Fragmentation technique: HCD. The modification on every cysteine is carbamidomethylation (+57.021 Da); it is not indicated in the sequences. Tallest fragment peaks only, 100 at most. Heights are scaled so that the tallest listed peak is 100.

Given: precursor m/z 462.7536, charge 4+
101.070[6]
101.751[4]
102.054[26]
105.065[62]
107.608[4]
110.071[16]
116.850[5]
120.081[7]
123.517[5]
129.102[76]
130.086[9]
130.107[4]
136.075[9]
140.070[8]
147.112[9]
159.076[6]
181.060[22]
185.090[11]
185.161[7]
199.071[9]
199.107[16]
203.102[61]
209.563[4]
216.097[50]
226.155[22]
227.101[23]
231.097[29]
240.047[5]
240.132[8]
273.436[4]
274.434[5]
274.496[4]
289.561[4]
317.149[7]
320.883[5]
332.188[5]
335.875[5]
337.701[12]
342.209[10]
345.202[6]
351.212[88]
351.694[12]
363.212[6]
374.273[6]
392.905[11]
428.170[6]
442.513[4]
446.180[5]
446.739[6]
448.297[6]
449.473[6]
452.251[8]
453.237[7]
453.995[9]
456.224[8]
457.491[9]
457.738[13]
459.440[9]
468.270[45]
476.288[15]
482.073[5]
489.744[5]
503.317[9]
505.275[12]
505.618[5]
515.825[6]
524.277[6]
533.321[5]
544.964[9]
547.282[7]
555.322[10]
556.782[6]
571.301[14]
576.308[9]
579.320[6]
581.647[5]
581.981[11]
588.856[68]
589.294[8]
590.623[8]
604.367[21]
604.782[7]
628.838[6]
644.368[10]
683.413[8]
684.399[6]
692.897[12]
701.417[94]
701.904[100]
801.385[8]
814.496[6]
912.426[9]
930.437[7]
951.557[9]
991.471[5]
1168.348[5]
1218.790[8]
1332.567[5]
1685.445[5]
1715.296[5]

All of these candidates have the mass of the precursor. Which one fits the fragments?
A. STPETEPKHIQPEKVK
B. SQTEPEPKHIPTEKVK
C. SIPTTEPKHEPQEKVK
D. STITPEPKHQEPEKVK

Candidate B, SQTEPEPKHIPTEKVK.

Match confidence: 90%
Peak annotations: 701.904 y12^2, 701.417 y6, 351.212 y6^2, 129.102 y1-H2O, 588.856 y10^2, 203.102 internal TE-CO, 216.097 b2, 468.270 y12^3, 231.097 internal TE, 102.054 Imm-E, 227.101 internal EP, 226.155 internal PK, 604.367 y5, 199.107 internal PT, 110.071 Imm-H, 476.288 y8^2, 692.897 y12-H2O^2, 392.905 y10^3, 644.368 y11-H2O^2, 342.209 y6-H2O^2, 951.557 y8, 544.964 y14^3, 130.086 y1-NH3, 199.071 b2-NH3, 147.112 y1, 503.317 y4, 683.413 y6-H2O, 452.251 internal PEPK, 317.149 b3, 101.070 Imm-Q, 428.170 b4-H2O, 363.212 internal PKH, 814.496 y7, 374.273 y3, 684.399 y6-NH3, 446.180 b4, 130.107 y1-H2O M+1